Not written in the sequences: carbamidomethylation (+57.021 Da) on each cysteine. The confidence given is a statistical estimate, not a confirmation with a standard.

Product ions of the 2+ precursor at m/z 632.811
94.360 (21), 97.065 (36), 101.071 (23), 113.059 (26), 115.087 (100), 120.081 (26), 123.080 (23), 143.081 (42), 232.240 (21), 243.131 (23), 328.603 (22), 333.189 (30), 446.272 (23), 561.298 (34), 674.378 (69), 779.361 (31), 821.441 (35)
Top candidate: AAADDFLDITGR (very high, 99%)
Modified residues: none
Formula: C54H85N15O20
Theoretical neutral mass: 1263.6095 Da
Cleavages seen: 6 of 11
Observed mass: 1263.607 Da
Stretches of unproven order: A3-D5, T10-R12
Fragment ions: 333.189 = y3; 446.272 = y4; 561.298 = y5; 674.378 = y6; 821.441 = y7; 143.081 = b2; 115.087 = a2; 120.081 = immonium F

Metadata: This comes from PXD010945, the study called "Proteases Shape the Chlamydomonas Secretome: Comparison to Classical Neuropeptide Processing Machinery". The sample was prepared from Chlamydomonas reinhardtii. The enzyme used for digestion was trypsin. The measurements were made on Orbitrap Fusion.